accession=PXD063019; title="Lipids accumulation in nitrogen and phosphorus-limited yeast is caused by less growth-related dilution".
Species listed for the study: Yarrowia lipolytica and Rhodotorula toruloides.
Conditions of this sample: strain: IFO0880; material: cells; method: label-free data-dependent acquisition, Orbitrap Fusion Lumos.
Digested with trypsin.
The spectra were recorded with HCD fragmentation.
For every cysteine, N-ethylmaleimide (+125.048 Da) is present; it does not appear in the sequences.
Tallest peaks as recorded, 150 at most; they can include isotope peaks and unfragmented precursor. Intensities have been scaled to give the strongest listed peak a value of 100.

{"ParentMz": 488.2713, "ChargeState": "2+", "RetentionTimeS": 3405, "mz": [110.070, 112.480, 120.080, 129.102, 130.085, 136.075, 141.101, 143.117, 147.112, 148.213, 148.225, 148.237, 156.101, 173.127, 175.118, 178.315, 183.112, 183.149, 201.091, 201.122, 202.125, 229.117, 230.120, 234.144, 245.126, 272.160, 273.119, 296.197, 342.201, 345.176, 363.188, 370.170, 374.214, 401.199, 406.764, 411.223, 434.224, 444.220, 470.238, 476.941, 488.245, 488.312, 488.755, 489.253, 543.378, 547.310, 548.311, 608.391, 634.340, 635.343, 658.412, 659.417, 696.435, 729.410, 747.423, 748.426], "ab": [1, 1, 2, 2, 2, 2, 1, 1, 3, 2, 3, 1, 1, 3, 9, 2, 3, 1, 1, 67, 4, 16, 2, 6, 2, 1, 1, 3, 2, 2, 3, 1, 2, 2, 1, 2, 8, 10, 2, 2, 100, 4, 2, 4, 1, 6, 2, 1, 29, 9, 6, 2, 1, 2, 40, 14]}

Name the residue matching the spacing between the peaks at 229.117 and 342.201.
Measured gap 113.084 versus residue mass 113.084: a match to leucine or isoleucine (L/I).

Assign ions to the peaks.
mz,ion
147.112,y1
234.144,y2
363.188,y3
434.224,y4
547.310,y5
634.340,y6
747.423,y7
374.214,y7 2+
229.117,b2
342.201,b3
129.102,y1-H2O
130.085,y1-NH3
345.176,y3-H2O
729.410,y7-H2O
411.223,b4-H2O
201.122,a2
272.160,internal SLA
401.199,internal SLAE
202.125,a2 isotope
230.120,b2 isotope
548.311,y5 isotope
635.343,y6 isotope
748.426,y7 isotope

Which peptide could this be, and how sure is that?
DIISLAESK - confident

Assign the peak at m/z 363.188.
m/z 363.188 = y3; the last 3 residues (ESK), charge 1+.

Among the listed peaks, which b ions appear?
b2 and b3.